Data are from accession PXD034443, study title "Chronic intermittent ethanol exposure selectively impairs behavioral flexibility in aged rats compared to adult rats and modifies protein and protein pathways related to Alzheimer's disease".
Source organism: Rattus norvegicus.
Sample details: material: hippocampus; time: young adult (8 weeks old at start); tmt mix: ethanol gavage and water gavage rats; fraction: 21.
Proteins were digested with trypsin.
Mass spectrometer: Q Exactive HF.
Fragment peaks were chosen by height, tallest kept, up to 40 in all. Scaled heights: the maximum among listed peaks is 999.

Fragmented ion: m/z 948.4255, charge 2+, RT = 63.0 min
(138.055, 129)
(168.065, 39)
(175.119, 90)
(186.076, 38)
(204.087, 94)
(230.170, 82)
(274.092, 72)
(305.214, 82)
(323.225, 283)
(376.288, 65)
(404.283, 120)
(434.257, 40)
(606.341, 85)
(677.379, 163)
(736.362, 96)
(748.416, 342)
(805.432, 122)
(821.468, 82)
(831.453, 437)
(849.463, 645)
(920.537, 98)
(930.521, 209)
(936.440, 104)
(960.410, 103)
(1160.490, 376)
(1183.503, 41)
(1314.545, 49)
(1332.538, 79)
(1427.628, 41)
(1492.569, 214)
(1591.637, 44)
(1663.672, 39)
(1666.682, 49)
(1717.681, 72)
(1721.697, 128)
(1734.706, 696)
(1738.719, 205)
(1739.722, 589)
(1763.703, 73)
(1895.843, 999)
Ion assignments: y1 175.119, y7 960.410, y9 1160.490, y11 1332.538, y12 1492.569, b1 404.283, b4 736.362, b6 936.440, b8 1183.503, b9 1314.545, b10 1427.628, a1 376.288, parent 1895.843, tag ion 305.214
Leading candidate: [TMTpro]-VC[Carbamidomethyl]GDAEC[Carbamidomethyl]SMLMYR
Estimated probability: 0.99
Modified residues: a TMTpro tag on the N-terminus, carbamidomethylation on C2 and carbamidomethylation on C7
Error: -0.3 ppm
Explained intensity: 34%
Bond coverage: 8 of 12
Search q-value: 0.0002
Residues the ladder does not order: G3-D4, A5-E6, C7-S8, M11-Y12